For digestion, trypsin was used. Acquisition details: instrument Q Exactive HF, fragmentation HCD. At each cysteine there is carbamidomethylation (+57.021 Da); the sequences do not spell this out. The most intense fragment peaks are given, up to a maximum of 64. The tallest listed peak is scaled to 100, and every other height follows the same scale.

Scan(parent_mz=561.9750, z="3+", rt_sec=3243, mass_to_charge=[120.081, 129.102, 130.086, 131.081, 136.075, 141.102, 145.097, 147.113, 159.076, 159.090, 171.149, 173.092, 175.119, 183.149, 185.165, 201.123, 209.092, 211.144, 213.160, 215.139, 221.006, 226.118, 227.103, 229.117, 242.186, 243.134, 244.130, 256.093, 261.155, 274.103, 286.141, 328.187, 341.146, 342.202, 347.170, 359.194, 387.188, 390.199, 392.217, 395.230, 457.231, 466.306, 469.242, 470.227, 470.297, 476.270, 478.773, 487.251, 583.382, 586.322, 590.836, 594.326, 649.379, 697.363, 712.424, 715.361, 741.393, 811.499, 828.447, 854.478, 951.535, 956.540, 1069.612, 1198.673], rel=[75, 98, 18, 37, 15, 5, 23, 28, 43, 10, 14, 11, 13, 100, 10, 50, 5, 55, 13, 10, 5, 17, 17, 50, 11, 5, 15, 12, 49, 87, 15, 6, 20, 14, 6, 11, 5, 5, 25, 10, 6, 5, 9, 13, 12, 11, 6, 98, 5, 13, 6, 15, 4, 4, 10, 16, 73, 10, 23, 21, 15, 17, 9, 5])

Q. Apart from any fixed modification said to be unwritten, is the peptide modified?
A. None to report.

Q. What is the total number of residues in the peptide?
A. 15 amino acid residues.

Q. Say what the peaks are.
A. 147.113 is y1; 261.155 is y2; 131.081 is y2++; 390.199 is y3; 487.251 is y4; 244.130 is y4++; 586.322 is y5; 715.361 is y6; 828.447 is y7; 956.540 is y8; 478.773 is y8++; 1198.673 is y10; 159.076 is b2; 274.103 is b3; 387.188 is b4; 129.102 is y1-H2O; 130.086 is y1-NH3; 469.242 is y4-H2O; 470.227 is y4-NH3; 256.093 is b3-H2O; 359.194 is a4; 286.141 is int. GDI; 328.187 is int. DIV; 341.146 is int. PEN; 342.202 is int. IVE; 457.231 is int. DIVE; 470.297 is int. VEIK

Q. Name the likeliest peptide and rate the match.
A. TGDIVEIKLEVPENK
How sure: 99%

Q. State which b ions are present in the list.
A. b2, b3 and b4.

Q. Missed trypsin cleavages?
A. 1, on the C-terminal side of K8.

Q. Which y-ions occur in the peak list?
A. y1, y2, y3, y4, y5, y6, y7, y8 and y10.

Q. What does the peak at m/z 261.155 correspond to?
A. Ion y2 is the peak at m/z 261.155: the last 2 residues (NK), charge 1+.